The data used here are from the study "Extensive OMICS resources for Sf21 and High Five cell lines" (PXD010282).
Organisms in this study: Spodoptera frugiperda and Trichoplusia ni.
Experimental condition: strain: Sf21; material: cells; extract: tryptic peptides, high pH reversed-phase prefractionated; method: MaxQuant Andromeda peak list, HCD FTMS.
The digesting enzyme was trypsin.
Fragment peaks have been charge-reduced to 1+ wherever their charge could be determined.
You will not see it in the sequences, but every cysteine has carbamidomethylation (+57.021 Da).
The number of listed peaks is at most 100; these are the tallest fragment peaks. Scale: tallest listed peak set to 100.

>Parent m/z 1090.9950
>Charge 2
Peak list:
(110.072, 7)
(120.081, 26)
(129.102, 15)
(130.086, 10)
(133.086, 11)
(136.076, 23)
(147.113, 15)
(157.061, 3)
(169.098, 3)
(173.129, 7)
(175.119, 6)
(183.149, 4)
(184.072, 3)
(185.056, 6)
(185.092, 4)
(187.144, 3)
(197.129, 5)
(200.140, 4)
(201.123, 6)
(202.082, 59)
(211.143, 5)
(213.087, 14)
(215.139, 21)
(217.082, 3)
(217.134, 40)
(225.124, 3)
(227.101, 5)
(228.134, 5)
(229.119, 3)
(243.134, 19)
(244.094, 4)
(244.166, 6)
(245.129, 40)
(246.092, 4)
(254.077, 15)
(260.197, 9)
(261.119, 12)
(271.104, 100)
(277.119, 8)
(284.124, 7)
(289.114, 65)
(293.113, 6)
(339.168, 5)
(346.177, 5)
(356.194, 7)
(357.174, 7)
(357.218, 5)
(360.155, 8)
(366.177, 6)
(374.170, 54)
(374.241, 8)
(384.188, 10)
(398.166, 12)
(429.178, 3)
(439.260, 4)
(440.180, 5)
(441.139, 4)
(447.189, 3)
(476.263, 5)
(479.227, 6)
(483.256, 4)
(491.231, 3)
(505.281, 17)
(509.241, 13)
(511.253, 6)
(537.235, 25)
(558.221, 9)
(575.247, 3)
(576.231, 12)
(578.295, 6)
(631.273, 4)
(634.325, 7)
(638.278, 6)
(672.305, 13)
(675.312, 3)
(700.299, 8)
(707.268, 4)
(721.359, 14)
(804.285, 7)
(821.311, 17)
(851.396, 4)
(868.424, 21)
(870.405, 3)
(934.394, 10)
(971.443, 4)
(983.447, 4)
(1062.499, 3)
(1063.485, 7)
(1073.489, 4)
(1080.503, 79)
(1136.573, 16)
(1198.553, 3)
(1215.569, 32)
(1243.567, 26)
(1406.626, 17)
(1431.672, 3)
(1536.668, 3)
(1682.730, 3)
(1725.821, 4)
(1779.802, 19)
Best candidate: SNSLPFEYYPDFSEMNIK, secure, 99%
Modifications: none; Calculated monoisotopic mass: 2179.9772 Da; Error: -0.8 ppm; Matched intensity: 71%; Cleavages seen: 15 of 17; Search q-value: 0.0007; Measured neutral mass: 2179.975 Da; Residues whose order the peaks leave open: S1-N2, F6-E7
Interpreted peaks: 271.104 is b3-H2O, 1080.503 is y9, 289.114 is b3, 202.082 is b2, 374.170 is int PFE, 217.134 is int PF-CO, 245.129 is int PF, 120.081 is Imm-F, 1243.567 is y10, 537.235 is int PFEY, 136.076 is Imm-Y, 868.424 is y7, 1779.802 is y14, 1406.626 is y11, 505.281 is y4, 129.102 is y1-H2O, 147.113 is y1, 213.087 is int PD, 721.359 is y6, 576.231 is int PDFSE, 261.119 is a3, 384.188 is b4-H2O, 130.086 is y1-NH3, 260.197 is y2, 700.299 is int PFEYY, 374.241 is y3, 277.119 is int FE, 360.155 is int PDF, 1063.485 is y9-NH3, 634.325 is y5, 173.129 is int SL-CO, 185.056 is b2-NH3, 201.123 is int SL, 293.113 is int EY, 440.180 is int FEY, 211.143 is int LP, 228.134 is int NI, 357.218 is y3-NH3, 183.149 is int LP-CO, 246.092 is int MN, 200.140 is int NI-CO, 707.268 is int PDFSEM, 851.396 is y7-NH3, 185.092 is int PD-CO, 983.447 is y8, 217.082 is int SE, 447.189 is int PDFS, 1062.499 is y9-H2O, 184.072 is b2-H2O, 1198.553 is b10, 1682.730 is y13